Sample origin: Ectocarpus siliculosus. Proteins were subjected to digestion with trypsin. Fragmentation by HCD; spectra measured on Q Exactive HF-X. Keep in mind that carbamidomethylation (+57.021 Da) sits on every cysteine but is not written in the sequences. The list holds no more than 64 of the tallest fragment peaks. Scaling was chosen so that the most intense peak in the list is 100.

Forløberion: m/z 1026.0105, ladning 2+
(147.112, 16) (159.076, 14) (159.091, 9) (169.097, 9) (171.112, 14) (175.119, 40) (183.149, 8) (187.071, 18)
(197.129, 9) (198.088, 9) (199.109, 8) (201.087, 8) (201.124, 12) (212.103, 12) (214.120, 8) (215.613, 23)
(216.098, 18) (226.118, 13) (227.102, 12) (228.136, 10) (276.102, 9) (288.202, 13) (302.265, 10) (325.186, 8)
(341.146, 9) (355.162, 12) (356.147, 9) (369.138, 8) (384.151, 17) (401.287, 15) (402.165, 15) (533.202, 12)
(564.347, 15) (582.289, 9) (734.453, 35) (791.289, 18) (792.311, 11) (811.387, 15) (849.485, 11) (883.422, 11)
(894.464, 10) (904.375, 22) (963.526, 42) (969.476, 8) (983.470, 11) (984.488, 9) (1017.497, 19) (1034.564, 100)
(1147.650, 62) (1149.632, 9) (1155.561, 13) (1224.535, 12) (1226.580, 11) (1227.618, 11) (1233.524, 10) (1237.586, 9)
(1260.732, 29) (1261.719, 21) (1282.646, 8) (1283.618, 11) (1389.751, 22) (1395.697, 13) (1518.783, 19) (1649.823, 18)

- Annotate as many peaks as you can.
  - a2, 159.08
- int(GL), 171.11
- y1, 175.12
- b2, 187.07
- int(SQ-H2O), 198.09
- int(SQ), 216.10
- y2, 288.20
- b4-H2O, 384.15
- y3, 401.29
- b4, 402.17
- b5, 533.20
- y4, 564.35
- y6, 734.45
- b7, 791.29
- y7, 849.49
- b8, 904.38
- y8, 963.53
- precursor-NH3(2+), 1017.50
- y9, 1034.56
- y10, 1147.65
- y11, 1260.73

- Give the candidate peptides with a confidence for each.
  DASQMEELIANDGLYLIR
Conf.: near certain, 99%